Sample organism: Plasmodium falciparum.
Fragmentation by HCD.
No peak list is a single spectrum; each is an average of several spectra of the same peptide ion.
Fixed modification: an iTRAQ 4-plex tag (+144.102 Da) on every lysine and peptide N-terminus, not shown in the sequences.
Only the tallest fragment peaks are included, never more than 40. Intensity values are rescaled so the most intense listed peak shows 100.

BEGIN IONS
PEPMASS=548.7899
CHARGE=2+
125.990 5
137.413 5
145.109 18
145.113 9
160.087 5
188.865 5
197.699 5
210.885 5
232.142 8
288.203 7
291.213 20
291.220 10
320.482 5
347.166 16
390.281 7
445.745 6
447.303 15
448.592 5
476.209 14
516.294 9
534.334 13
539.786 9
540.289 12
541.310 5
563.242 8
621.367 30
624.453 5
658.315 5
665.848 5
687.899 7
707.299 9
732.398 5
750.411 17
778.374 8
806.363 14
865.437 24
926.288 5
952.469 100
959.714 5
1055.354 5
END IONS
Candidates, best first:
1) SDESSGVK: 0.99
Modified residues: only the fixed ones
Chemical formula: C39[13C]6H77N11[15N]2O18
Matched intensity: 53%
Cleavages seen: 7 of 7
Source protein: Endoplasmic reticulum-resident calcium binding protein (ERC, Q8IIR7)
Residues: 202-209
Organism: Plasmodium falciparum
Residues the ladder does not order: none
Interpreted peaks: [(145.109, "whole tag"), (232.142, "b(1)"), (291.213, "y(1)"), (347.166, "b(2)"), (390.281, "y(2)"), (447.303, "y(3)"), (476.209, "b(3)"), (534.334, "y(4)"), (539.786, "parent-H2O^2"), (540.289, "parent-H2O^2+i"), (563.242, "b(4)"), (621.367, "y(5)"), (707.299, "b(6)"), (732.398, "y(6)-H2O"), (750.411, "y(6)"), (778.374, "a(7)"), (806.363, "b(7)"), (865.437, "y(7)")]